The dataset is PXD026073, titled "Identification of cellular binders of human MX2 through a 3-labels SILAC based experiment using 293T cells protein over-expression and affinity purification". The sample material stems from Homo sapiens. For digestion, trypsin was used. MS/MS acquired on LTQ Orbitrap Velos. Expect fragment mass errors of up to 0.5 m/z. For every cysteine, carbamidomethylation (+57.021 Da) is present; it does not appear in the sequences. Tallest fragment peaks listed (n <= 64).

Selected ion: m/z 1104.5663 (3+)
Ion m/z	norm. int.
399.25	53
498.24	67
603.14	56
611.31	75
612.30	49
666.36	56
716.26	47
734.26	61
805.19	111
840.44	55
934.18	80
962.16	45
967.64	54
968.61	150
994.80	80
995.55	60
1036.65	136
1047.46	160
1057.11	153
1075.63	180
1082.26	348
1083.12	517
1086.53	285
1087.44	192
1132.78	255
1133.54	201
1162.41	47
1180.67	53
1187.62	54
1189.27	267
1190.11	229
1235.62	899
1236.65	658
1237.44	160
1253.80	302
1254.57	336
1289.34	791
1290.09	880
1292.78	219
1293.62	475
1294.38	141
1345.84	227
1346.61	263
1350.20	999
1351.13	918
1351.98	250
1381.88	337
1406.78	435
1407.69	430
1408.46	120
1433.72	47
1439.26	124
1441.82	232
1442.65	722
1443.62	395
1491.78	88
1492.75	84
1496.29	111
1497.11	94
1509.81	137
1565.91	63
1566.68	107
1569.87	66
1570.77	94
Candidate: TAFDDAIAELDTLNEDSYK[Label:2H(4)]DSTLIMQLLR[Label:13C(6)], probable
Modifications: a SILAC label on K19 and a heavy SILAC label on R29
Mass error: +7.4 ppm
Matched intensity: 21%
Bonds covered: 13 of 28
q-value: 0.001
Protein: 14-3-3 protein gamma (YWHAG, P61981)
Peaks accounted for: 666.36 y5; 968.61 y16++; 1075.63 y18++; 1254.57 y21++; 1290.09 y22++; 1346.61 y23++; 1381.88 y24++; 1439.26 y25++; 1570.77 y27++; 734.26 b7; 805.19 b8; 934.18 b9; 1047.46 b10; 1162.41 b11; 1509.81 b27++; 1566.68 b28++; 1180.67 y20-H2O++; 603.14 b6-H2O; 716.26 b7-H2O